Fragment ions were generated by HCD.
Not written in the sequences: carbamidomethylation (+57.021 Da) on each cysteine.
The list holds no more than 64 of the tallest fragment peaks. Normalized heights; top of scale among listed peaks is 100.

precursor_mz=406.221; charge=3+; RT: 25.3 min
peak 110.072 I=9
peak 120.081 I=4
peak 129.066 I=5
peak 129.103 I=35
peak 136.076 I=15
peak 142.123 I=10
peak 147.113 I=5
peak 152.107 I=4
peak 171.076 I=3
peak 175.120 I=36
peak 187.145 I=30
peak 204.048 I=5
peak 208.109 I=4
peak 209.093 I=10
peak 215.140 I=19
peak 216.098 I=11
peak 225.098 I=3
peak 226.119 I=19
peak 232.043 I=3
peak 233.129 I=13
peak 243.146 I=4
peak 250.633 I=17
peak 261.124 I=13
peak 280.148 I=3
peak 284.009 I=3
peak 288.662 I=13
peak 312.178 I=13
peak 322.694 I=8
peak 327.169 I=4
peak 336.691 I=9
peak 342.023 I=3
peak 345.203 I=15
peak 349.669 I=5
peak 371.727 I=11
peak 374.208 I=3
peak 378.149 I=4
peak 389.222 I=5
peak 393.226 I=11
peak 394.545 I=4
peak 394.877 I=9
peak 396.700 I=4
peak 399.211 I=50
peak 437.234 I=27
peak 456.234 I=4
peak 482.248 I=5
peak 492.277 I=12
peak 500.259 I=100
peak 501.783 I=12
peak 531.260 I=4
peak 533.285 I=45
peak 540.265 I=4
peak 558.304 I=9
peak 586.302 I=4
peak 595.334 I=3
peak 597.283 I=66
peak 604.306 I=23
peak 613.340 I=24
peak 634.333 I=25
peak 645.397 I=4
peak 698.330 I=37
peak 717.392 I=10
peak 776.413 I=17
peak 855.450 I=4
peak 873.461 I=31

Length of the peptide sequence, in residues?
10 amino acid residues.

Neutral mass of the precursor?
1215.641 Da, i.e. (m/z − 1.00728) × 3.

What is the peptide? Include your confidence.
TNKPYLTSHR (0.99)

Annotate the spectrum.
500.259 y4, 399.211 y3, 175.120 y1, 873.461 y7, 187.145 internal-LT-CO, 437.234 y7²⁺, 613.340 y5, 604.306 b5, 215.140 internal-LT, 776.413 y6, 250.633 y4²⁺, 136.076 imm Y, 312.178 y2, 233.129 internal-PY-CO, 261.124 internal-PY, 492.277 y8-H2O²⁺, 216.098 b2, 717.392 b6, 558.304 y9²⁺, 110.072 imm H, 482.248 y4-H2O, 389.222 internal-KPY, 327.169 b3-NH3, 243.146 internal-NK, 586.302 b5-H2O, 855.450 y7-H2O, 374.208 internal-PYL, 595.334 y5-H2O, 225.098 internal-SH